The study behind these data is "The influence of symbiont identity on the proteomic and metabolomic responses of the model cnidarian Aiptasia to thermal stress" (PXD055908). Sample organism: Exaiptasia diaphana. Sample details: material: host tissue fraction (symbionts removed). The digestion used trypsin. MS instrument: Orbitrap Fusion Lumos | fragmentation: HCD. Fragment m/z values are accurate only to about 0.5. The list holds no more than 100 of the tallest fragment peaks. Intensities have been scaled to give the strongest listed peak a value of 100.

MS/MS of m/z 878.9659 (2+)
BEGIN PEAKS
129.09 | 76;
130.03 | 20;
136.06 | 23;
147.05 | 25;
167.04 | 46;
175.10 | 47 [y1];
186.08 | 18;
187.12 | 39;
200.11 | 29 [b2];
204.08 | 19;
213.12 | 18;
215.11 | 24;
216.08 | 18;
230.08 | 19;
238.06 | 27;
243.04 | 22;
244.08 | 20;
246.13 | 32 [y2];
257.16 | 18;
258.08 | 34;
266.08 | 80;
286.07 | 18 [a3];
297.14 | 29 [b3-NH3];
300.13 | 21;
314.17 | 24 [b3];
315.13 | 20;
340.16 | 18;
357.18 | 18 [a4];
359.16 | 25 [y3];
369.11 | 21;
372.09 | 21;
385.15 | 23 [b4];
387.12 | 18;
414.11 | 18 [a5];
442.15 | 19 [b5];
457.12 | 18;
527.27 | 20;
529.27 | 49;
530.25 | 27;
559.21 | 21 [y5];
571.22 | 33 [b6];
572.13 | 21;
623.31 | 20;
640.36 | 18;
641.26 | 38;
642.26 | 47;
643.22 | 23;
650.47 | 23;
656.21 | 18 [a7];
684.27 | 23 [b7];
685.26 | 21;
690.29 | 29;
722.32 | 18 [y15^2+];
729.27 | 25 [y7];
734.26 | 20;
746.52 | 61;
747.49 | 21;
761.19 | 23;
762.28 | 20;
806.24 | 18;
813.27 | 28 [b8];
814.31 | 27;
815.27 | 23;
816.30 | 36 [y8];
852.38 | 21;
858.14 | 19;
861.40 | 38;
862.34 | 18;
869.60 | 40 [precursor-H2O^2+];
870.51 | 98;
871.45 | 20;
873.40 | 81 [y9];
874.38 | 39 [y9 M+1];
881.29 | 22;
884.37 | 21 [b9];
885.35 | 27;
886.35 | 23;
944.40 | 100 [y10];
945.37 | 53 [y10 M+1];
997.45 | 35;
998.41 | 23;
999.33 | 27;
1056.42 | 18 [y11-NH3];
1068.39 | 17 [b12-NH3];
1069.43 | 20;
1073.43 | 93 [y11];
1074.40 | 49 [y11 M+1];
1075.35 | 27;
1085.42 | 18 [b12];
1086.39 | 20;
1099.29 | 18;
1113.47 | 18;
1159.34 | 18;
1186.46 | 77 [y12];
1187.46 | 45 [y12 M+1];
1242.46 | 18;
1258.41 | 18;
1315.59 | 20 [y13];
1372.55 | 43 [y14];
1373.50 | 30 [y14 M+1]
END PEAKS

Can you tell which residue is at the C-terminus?
Arginine (R).

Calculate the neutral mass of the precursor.
Subtract 1.00728 from the m/z and multiply the result by 2: 1755.917 Da.

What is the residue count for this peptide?
18 amino acid residues.

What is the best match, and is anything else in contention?
KANAGELEAGSGLAELAR
Estimated confidence: 99%

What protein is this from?
EF-hand domain-containing protein (A0A913XUA2), residues 110 to 127.

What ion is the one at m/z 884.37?
At m/z 884.37 the ion is b9, which denotes the first 9 residues (KANAGELEA), charge 1+.

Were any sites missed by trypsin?
1 left uncut: after K1.

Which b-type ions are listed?
b2, b3, b4, b5, b6, b7, b8, b9 and b12.